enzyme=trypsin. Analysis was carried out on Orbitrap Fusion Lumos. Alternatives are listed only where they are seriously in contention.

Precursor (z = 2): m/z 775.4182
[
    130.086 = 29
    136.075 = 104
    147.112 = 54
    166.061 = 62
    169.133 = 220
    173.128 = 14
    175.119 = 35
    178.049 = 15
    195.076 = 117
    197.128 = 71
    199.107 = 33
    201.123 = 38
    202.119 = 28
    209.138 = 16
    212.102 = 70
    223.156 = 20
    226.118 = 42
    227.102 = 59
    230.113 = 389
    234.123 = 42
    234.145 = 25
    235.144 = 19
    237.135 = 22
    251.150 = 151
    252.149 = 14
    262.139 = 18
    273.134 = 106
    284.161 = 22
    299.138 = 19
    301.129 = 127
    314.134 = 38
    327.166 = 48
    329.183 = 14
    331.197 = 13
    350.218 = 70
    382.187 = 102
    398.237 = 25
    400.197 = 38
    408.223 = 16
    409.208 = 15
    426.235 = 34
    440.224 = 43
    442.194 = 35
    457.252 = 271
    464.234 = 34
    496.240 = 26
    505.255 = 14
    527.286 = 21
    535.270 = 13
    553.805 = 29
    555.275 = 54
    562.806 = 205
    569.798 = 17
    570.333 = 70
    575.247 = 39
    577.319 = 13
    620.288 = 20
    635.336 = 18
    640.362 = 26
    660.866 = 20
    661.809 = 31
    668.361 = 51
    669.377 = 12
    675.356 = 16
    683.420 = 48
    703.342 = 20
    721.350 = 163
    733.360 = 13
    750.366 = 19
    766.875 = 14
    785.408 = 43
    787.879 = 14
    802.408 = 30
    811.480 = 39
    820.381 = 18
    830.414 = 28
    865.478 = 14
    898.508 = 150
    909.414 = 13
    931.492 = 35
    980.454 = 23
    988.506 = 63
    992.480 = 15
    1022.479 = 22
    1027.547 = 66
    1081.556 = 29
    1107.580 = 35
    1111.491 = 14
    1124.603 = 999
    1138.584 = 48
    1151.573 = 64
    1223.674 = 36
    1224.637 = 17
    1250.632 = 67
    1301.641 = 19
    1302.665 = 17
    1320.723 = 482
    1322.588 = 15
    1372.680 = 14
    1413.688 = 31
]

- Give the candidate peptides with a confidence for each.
  TQPVPESQLLPGQR [secure, 99%]

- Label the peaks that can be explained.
  y1 +R = 175.119; y4 +PGQ = 457.252; y5 +L = 570.333; y6 +L = 683.420; y7 +Q = 811.480; y8 +S = 898.508; y9 +E = 1027.547; y10 +P = 1124.603; y10^2 = 562.806; y11 +V = 1223.674; y12 +P = 1320.723; y12^2 = 660.866; b2 +TQ = 230.113; b3 +P = 327.166; b4 +V = 426.235; y4-NH3 = 440.224; y10-NH3 = 1107.580; y10-H2O^2 = 553.805; b2-H2O = 212.102; b4-H2O = 408.223; b4-NH3 = 409.208; b7-H2O = 721.350; a2 = 202.119; a4 = 398.237; int. PV-CO = 169.133; int. PV = 197.128; int. PE-CO = 199.107; int. QP = 226.118; int. PE = 227.102; int. PES = 314.134; int. SQL = 329.183; int. PESQ = 442.194; int. PESQL = 555.275; int. PESQLL = 668.361
Probably co-isolated: HYVYGPLPQSFDK, 2+, precursor 775.88. Ions: y1 = 147.112; y2 = 262.139; b2 = 301.129; b3 = 400.197; y4 = 496.240; b7 = 830.414; y8 = 931.492; y9 = 988.506; y10 = 1151.573; y11 = 1250.632